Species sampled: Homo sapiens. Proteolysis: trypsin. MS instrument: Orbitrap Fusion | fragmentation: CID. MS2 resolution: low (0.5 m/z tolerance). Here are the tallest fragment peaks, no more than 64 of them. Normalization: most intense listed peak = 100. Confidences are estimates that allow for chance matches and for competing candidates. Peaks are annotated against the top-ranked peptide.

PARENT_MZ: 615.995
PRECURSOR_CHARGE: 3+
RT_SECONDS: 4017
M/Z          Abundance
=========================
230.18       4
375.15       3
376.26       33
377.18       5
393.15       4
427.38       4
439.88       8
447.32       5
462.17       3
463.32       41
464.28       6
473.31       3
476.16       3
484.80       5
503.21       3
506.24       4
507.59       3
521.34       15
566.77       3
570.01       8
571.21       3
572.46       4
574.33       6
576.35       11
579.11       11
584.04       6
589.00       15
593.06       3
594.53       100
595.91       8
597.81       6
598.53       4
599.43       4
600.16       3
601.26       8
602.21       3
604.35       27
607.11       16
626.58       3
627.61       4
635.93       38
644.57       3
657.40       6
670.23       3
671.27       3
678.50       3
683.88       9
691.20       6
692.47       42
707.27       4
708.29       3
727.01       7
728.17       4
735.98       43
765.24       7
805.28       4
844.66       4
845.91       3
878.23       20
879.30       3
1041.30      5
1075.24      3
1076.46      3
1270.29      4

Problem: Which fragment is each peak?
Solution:
  376.26 y1
  377.18 y1 iso1
  439.88 b6++
  463.32 y2
  464.28 y2 iso1
  484.80 y6++
  521.34 b7++
  576.35 y3
  635.93 b9++
  691.20 y4
  692.47 b10++
  735.98 b11++
  765.24 b5
  805.28 y5
  878.23 b6
  879.30 b6 iso1
  1041.30 b7

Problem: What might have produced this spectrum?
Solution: [+229.1629]-GTM[+15.9949]TEIYNDLSK[+229.1629]
Certainty: 99%
Close rivals: n/a